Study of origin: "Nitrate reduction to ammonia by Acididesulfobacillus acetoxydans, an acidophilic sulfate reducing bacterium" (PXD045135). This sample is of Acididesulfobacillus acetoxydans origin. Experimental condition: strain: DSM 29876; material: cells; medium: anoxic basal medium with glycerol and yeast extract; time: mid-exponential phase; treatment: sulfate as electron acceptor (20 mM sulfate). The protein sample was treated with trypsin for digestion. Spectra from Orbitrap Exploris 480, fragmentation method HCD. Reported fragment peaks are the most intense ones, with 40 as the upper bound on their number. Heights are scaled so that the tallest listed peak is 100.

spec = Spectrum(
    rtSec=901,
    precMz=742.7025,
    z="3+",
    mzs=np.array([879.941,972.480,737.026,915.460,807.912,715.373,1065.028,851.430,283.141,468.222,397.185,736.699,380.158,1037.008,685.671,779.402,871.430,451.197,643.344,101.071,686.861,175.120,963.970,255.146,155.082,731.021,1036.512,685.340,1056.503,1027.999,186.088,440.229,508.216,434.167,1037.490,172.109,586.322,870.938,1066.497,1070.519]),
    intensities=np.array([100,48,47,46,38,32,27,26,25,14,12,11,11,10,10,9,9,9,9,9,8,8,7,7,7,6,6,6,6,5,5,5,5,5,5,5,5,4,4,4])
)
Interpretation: PGQNAGSGQGSGGPGFTGRAPVNR
Certainty: high, 99%
Modified residues: none
Chemical formula: C91H144N34O32
Precursor error: +7.7 ppm
Intensity explained: 93%
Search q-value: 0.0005
Species: Acididesulfobacillus acetoxydans
Order not fixed by the main ion series: P14-N23
What each peak is:
101.071 → imm Q
155.082 → b2
175.120 → y1
186.088 → int(GQ)
255.146 → a3
283.141 → b3
380.158 → b4-NH3
397.185 → b4
440.229 → a5
451.197 → b5-NH3
468.222 → b5
508.216 → b6-NH3
586.322 → y11++
643.344 → y13++
686.861 → y14++
715.373 → y15++
736.699 → prec-H2O+++
737.026 → prec-NH3+++
779.402 → y16++
807.912 → y17++
851.430 → y18++
870.938 → y19-H2O++
871.430 → y19-NH3++
879.941 → y19++
915.460 → y20++
963.970 → y21-NH3++
972.480 → y21++
1027.999 → y22-NH3++
1036.512 → y22++
1037.008 → y22++ iso1
1056.503 → y23-NH3++
1065.028 → y23++